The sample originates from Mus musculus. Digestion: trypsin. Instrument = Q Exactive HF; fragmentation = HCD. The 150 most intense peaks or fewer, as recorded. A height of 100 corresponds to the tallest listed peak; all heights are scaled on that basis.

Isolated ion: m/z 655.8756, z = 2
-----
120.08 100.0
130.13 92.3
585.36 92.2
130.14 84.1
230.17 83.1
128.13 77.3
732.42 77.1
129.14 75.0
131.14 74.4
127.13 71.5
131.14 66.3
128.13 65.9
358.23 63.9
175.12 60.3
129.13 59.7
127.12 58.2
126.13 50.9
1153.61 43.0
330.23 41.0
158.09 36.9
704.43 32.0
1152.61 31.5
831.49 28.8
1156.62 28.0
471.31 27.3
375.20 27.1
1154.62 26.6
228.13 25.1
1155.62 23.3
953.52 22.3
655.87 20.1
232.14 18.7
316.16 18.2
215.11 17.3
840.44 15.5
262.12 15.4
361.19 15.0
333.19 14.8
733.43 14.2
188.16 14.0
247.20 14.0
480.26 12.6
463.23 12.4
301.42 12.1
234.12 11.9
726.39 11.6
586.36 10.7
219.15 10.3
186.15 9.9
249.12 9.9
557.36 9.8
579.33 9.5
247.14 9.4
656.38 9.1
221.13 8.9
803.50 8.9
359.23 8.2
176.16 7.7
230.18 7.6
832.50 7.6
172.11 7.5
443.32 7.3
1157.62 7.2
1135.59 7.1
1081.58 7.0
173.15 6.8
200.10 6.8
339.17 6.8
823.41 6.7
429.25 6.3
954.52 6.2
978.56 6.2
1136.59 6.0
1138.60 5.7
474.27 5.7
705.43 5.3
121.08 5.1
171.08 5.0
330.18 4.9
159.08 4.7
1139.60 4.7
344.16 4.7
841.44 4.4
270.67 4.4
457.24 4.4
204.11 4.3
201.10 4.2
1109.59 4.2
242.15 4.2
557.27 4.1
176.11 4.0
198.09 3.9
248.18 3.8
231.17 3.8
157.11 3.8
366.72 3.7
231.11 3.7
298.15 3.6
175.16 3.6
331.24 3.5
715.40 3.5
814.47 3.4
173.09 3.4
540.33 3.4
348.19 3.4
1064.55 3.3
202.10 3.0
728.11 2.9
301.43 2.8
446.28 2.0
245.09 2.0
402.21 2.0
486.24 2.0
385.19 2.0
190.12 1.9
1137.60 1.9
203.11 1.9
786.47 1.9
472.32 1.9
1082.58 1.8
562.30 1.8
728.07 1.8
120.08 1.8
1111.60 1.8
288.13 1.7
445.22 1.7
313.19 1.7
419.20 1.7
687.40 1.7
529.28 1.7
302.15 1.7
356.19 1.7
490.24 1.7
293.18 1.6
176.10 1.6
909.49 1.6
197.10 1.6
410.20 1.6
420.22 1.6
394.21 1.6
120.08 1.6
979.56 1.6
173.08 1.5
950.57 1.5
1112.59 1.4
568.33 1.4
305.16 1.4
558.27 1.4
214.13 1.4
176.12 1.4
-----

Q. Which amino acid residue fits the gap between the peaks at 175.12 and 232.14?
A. For a gap of 57.02, the match is glycine (G), with residue mass 57.02.

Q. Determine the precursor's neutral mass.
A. In daltons, 1309.737, from (m/z − 1.00728) × 2.

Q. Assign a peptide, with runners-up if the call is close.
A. [+229.1629]-QLNFVFTGR, probability 99%

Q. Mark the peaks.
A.
120.08 imm(F)
121.08 imm(F) 13C
126.13 tag reporter
127.12 tag reporter
127.13 tag reporter
128.13 tag reporter
128.13 tag reporter
129.13 tag reporter
129.14 tag reporter
130.13 tag reporter
130.14 tag reporter
131.14 tag reporter
131.14 tag reporter
157.11 y1-H2O
158.09 y1-NH3
159.08 internal TG
175.12 y1
214.13 y2-H2O
215.11 y2-NH3
219.15 internal FV-CO
221.13 internal FT-CO
228.13 internal LN
230.17 cleaved tag
231.11 internal FT-H2O
231.17 cleaved tag 13C
232.14 y2
234.12 internal NF-CO
247.14 internal FV
249.12 internal FT
262.12 internal NF
316.16 y3-NH3
330.18 internal VFT-H2O
330.23 a1
331.24 a1 13C
333.19 y3
348.19 internal VFT
358.23 b1
359.23 b1 13C
361.19 internal NFV
375.20 internal LNF
394.21 internal FVF
443.32 a2
463.23 y4-NH3
471.31 b2
472.32 b2 13C
474.27 internal LNFV
480.26 y4
557.36 a3
562.30 y5-NH3
568.33 b3-NH3
579.33 y5
585.36 b3
586.36 b3 13C
655.87 precursor 2+
656.38 precursor 2+ 13C
704.43 a4
705.43 a4 13C
715.40 b4-NH3
726.39 y6
732.42 b4
733.43 b4 13C
803.50 a5
814.47 b5-NH3
823.41 y7-NH3
831.49 b5
832.50 b5 13C
840.44 y7
841.44 y7 13C
950.57 a6
953.52 y8
954.52 y8 13C
978.56 b6
979.56 b6 13C